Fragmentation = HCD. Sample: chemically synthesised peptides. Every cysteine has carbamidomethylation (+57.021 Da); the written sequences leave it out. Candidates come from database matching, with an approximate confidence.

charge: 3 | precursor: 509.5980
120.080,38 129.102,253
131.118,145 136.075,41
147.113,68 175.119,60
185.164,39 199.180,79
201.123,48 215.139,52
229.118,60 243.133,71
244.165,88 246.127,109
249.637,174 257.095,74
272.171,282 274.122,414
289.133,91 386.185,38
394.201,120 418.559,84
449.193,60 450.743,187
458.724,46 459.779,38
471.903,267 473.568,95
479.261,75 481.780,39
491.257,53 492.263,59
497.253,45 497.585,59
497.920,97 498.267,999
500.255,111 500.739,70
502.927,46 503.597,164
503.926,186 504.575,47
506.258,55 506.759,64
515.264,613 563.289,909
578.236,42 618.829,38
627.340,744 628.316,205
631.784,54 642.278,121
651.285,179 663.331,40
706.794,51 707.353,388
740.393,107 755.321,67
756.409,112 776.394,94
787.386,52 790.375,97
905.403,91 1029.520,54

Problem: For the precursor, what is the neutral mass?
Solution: The value is 1525.772 Da, the product of (m/z − 1.00728) and 3.

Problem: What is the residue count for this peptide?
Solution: The peptide has 12 residues.

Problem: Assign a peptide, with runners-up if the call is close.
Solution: LCKPCKLEPEPR (confident, 99%)

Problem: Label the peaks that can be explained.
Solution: 175.119 y1, 215.139 internal LE-CO, 243.133 internal LE, 246.127 a2, 249.637 y4++, 272.171 y2, 274.122 b2, 289.133 internal CK, 386.185 internal CKP, 394.201 b6++, 418.559 y10+++, 450.743 b7++, 471.903 y11+++, 498.267 y4, 503.597 precursor-H2O+++, 503.926 precursor-NH3+++, 506.258 b8-H2O++, 506.759 b8-H2O++ 13C, 515.264 b8++, 563.289 y9++, 618.829 y10-NH3++, 627.340 y10++, 628.316 b10++, 642.278 b5-NH3, 707.353 y11++, 740.393 y6, 1029.520 b8